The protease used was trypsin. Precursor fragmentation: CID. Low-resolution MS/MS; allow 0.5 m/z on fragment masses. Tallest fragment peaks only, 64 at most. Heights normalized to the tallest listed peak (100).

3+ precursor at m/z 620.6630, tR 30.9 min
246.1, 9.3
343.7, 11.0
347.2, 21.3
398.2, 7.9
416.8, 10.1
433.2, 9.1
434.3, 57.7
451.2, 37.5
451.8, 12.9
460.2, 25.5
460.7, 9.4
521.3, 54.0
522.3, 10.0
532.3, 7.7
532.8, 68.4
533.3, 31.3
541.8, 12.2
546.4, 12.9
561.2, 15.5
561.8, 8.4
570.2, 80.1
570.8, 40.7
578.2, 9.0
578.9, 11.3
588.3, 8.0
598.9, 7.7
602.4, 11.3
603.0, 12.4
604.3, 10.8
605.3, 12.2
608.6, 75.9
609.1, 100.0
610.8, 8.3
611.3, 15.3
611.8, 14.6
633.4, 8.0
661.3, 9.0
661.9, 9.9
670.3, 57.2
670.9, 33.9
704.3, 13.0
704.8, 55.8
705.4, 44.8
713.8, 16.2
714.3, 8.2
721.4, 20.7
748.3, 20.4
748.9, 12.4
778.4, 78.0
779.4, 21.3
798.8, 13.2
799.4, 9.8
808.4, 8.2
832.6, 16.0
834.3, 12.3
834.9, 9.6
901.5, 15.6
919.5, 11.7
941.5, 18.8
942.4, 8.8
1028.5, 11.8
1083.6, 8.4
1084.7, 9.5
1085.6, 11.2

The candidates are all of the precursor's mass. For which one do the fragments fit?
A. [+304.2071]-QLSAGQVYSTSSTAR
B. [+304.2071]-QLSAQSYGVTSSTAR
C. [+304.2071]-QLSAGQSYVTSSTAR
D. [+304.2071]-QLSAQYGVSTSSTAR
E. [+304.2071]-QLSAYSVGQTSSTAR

(B)
Count the b and y ions that match: 10 for A, 16 for B, 11 for C, 13 for D and 10 for E.

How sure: 99%
Peak labels:
| m/z | ion |
|---|---|
| 246.1 | y2 |
| 347.2 | y3 |
| 433.2 | b1 |
| 434.3 | y4 |
| 521.3 | y5 |
| 522.3 | y5 M+1 |
| 532.8 | b7-H2O++ |
| 541.8 | b7++ |
| 546.4 | b2 |
| 570.2 | b8++ |
| 578.9 | y11++ |
| 604.3 | y6-H2O |
| 633.4 | b3 |
| 670.3 | b10++ |
| 704.8 | b11-H2O++ |
| 714.3 | y14++ or b11++ |
| 721.4 | y7 |
| 778.4 | y8 |
| 779.4 | y8 M+1 |
| 832.6 | b5 |
| 901.5 | b6-H2O |
| 919.5 | b6 |
| 941.5 | y9 |
| 942.4 | y9 M+1 |
| 1028.5 | y10 |